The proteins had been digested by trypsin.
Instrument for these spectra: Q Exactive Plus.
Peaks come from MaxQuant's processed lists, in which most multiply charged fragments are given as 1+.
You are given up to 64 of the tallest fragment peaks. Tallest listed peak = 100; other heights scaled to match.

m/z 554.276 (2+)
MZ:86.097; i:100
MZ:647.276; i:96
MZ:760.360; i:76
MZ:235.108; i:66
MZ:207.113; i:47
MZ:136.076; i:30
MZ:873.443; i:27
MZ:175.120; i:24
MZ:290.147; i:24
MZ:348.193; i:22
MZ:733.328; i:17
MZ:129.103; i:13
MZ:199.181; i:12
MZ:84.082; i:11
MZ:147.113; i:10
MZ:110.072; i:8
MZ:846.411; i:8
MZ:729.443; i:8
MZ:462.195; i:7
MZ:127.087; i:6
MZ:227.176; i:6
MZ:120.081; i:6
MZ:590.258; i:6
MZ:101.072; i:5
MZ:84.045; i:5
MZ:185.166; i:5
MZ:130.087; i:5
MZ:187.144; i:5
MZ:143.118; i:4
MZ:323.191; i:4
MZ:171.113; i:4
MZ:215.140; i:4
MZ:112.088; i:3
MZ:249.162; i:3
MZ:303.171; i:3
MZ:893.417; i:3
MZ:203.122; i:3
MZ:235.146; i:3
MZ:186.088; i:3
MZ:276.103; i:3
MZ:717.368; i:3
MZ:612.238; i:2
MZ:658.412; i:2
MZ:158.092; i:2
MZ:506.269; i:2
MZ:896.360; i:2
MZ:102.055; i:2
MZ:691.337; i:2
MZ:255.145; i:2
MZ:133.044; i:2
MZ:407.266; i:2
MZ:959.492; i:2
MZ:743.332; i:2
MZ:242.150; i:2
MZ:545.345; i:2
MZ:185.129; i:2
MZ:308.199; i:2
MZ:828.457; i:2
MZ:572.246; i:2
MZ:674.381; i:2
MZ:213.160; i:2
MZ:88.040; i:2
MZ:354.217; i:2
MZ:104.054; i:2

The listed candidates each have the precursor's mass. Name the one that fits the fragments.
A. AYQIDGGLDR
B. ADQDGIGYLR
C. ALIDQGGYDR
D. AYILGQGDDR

D, i.e. AYILGQGDDR.

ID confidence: confident, 99%
Assigned peaks:
imm. Q-NH3: 84.05
imm. L/I: 86.10
imm. D: 88.04
imm. Q: 101.07
imm. R-NH3: 112.09
imm. Y: 136.08
int. LG-CO: 143.12
y1-NH3: 158.09
int. LG: 171.11
y1: 175.12
int. GQ: 186.09
int. IL-CO: 199.18
a2: 207.11
int. IL: 227.18
b2: 235.11
y2: 290.15
b3: 348.19
y4: 462.20
y5-H2O: 572.25
y5: 590.26
y6: 647.28
y7-NH3: 743.33
y7: 760.36
y8: 873.44